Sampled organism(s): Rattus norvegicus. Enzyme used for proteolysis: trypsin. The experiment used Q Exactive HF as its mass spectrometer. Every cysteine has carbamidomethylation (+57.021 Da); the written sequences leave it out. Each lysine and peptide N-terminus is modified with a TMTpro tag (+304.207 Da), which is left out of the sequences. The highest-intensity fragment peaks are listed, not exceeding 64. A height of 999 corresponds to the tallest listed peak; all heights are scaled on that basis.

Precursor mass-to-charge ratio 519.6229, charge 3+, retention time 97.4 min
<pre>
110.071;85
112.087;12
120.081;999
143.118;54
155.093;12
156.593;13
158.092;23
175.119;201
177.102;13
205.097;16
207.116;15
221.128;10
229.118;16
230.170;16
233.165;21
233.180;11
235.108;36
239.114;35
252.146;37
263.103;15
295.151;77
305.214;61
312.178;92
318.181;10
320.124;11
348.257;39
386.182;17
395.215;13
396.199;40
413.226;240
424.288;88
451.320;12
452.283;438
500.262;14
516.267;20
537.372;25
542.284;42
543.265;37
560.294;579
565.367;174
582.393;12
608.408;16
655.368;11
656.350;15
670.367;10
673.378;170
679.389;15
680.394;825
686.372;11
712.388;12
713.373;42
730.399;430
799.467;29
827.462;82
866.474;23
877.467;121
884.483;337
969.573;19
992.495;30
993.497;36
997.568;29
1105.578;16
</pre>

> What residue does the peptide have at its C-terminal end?
Residue: arginine (R).

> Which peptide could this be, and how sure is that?
  FLDFGLFTHR (0.99)

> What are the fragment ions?
110.071,imm(H)
112.087,imm(R-17)
120.081,imm(F)
156.593,y2^2+
158.092,y1-17
175.119,y1
177.102,internal FG-28
205.097,internal FG
207.116,y3^2+
229.118,internal LD
235.108,internal DF-28
239.114,internal TH
263.103,internal DF
295.151,y2-17
305.214,cleaved tag
312.178,y2
318.181,internal FGL
320.124,internal DFG
386.182,internal FTH
395.215,y3-18
396.199,y3-17
413.226,y3
424.288,a1
452.283,b1
537.372,a2
542.284,y4-18
543.265,y4-17
560.294,y4
565.367,b2
655.368,y5-18
656.350,y5-17
673.378,y5
680.394,b3
712.388,y6-18
713.373,y6-17
730.399,y6
799.467,a4
827.462,b4
866.474,b5-18
877.467,y7
884.483,b5
969.573,a6
992.495,y8
993.497,y8 isotope
997.568,b6
1105.578,y9

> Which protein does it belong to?
Monocarboxylate transporter 2 (Slc16a7, Q63344), residues 240 to 249.

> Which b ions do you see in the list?
b1, b2, b3, b4, b5 and b6.